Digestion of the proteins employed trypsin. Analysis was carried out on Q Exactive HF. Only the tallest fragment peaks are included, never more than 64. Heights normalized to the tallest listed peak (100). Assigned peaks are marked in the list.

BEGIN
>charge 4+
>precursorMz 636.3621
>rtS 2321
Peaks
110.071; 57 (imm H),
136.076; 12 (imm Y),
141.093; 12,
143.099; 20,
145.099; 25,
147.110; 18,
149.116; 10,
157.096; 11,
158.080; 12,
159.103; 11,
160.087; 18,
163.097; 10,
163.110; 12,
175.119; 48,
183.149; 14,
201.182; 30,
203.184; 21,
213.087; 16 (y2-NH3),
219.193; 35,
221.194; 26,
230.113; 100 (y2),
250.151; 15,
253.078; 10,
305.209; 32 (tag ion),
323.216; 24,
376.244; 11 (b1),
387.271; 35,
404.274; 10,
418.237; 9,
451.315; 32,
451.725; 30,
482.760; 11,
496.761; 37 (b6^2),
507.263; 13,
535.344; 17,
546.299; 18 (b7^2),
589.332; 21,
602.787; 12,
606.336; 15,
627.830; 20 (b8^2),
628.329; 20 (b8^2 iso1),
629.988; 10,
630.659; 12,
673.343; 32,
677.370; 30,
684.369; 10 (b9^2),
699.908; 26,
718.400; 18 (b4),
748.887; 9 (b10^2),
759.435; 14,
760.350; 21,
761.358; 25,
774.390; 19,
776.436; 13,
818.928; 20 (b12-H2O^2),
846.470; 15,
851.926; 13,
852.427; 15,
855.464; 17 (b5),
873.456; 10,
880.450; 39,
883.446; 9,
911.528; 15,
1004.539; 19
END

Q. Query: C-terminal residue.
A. Asparagine [N].

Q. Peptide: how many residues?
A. Length: 17 residues.

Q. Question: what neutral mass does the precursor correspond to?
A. 2541.419 Da, where the mass equals 4 times (m/z − 1.00728).

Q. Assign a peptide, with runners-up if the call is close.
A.
  [iTRAQ8plex]-ALNDHHVYLEGTLLK[iTRAQ8plex]PN - 0.99

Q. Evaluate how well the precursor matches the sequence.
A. We calculate m/z 636.3614, so the error is +1.1 ppm.

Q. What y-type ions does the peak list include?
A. y2.

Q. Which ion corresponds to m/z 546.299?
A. m/z: 546.299 | Ion: b7^2 | Description: the first 7 residues (ALNDHHV), charge 2+

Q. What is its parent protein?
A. Fructose-bisphosphate aldolase (C7M84_007123, A0A3R7PR20), residues 335 to 351 (shared; other genes: 1).